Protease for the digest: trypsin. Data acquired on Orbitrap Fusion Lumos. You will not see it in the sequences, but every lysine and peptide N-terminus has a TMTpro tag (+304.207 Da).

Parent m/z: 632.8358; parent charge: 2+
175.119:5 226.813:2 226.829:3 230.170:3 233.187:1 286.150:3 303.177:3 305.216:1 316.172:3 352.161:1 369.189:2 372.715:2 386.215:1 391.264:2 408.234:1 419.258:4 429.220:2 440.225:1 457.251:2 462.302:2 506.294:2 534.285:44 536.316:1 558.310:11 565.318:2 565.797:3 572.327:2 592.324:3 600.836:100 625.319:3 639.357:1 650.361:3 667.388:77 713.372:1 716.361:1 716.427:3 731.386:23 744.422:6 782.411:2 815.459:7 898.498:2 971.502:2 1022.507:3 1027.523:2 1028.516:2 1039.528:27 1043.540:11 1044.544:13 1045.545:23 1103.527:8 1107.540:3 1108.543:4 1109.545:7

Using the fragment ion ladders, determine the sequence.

Precursor m/z = 632.8358, charge = 2+, neutral mass = 1263.657 Da.

We read the y series from the C-terminus, starting from water plus a proton (19.018):
y1 175.119: +156.101 = R
y2 303.177: +128.058 = Q
y(n) 731.386: +428.209 = a stretch that the mass alone does not identify
Interval from the last y ion to the full peptide (MH+): 533.28 = possibly D + N, after taking off the terminal +304.21 (order not shown)

b ladder as read from the N-terminus, with a proton (1.007) as the base:
b1 419.258: +418.251 = N with the terminal +304.21
b2 534.285: +115.027 = D
b4 744.422: +210.137 = possibly L/I + P (order not shown)
b5 815.459: +71.037 = A
Mass difference, last b ion to MH+ minus H2O: 431.19 = a stretch that the mass alone does not identify

Across the two ladders, b 815.459 to the complement of y 303.177: 147.04 = M(+15.99)

Sequence with mass gaps: ND<gap 210.137>AM[Oxidation]QR.

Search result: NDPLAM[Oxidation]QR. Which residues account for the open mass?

PL accounts for the 210.137 gap (calc. 210.137).
Total: 1263.657 Da calculated, 1263.657 Da from the precursor.

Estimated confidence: confident, 99%
Ions assigned: y(1) 175.119 | y(2)-NH3 286.150 | y(2) 303.177 | cleaved tag 305.216 | y(3)-CH4SO 386.215 | a(1) 391.264 | b(1) 419.258 | int. PLAM[Oxidation] 429.220 | y(4)-CH4SO 457.251 | a(2) 506.294 | b(2) 534.285 | precursor-CH4SO^2 600.836 | y(6)-CH4SO 667.388 | a(4) 716.427 | y(6) 731.386 | b(4) 744.422 | y(7)-CH4SO 782.411 | b(5) 815.459 | b(6)-CH4SO 898.498